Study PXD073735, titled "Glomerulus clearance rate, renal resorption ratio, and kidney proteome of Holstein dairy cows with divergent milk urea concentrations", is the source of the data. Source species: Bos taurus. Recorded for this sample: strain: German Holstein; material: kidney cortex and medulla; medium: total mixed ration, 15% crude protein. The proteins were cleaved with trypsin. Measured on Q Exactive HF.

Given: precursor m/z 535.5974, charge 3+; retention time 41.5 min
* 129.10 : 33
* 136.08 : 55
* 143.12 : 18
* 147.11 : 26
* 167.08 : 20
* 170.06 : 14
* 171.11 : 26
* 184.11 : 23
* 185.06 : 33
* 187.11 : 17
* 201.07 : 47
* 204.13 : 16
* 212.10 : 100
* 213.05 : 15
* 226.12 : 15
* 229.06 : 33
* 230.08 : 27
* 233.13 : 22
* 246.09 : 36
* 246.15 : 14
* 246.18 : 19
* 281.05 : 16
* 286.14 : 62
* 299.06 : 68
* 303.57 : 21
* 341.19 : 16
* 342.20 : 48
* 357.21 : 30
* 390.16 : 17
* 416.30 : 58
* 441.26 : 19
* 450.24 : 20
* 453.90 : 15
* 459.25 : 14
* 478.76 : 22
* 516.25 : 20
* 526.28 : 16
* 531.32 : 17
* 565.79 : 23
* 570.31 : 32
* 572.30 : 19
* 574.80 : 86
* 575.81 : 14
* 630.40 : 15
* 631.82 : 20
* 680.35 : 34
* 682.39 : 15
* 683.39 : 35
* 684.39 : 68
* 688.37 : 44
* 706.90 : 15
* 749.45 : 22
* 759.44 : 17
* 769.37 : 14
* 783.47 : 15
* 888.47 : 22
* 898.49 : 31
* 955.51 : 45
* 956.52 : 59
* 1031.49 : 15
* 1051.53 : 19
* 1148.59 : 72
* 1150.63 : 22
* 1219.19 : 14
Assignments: y9 2+ (574.80), y9 (1148.59), y3 (416.30), Imm-Y (136.08), b2 (246.09), y11 2+ (680.35), b2-NH3 (229.06), y1-H2O (129.10), y1 (147.11), y9-H2O 2+ (565.79), y7 (888.47), y10 2+ (631.82), y8 (1051.53), internal PYE (390.16), y4 (531.32), y6 (759.44), y5 (630.40), y11 3+ (453.90)
Proposed peptide: MNPNPYEEVDLRK
Certainty: 99%
Other possibilities: none
Modifications: none
Elemental formula: C69H109N19O23S
Cleavages seen: 10 of 12
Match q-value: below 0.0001
Source protein: Small integral membrane protein 24 (SMIM24, E1BI71)
Position in protein: 69-81
Organism: Bos taurus
Precursor neutral mass: 1603.770 Da